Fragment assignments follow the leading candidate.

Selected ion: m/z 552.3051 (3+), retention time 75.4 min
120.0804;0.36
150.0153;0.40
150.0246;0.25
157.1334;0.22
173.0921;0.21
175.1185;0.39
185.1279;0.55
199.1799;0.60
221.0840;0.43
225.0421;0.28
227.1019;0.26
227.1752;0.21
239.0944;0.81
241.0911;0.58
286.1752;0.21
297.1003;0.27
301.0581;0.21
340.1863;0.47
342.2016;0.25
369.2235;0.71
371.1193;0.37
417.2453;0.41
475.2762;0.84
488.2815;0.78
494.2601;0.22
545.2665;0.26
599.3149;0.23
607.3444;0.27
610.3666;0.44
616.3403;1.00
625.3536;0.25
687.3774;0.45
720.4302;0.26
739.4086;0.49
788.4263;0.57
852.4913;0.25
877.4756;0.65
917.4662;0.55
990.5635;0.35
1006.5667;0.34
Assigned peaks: 175.1185 y1, 417.2453 y3, 488.2815 y4, 616.3403 y5, 687.3774 y6, 788.4263 y7, 917.4662 y8, 185.1279 b2, 286.1752 b3, 625.3536 b6, 599.3149 y5-NH3, 494.2601 b5-H2O, 607.3444 b6-H2O, 720.4302 b7-H2O, 157.1334 a2, 340.1863 internal PEL
ID: LATPELLETAQALER (firm)
Calculated monoisotopic mass: 1653.8938 Da; Bond coverage: 10 of 14; Protein: eEF1A lysine and N-terminal methyltransferase (METTL13, Q8N6R0); Protein positions: 660-674

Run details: Species: Homo sapiens. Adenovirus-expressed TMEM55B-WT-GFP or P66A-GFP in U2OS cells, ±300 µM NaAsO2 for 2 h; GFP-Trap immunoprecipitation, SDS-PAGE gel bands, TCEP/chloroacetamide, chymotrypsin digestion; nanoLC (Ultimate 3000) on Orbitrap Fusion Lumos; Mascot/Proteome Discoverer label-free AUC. Which instrument and fragmentation? Orbitrap Fusion Lumos and HCD.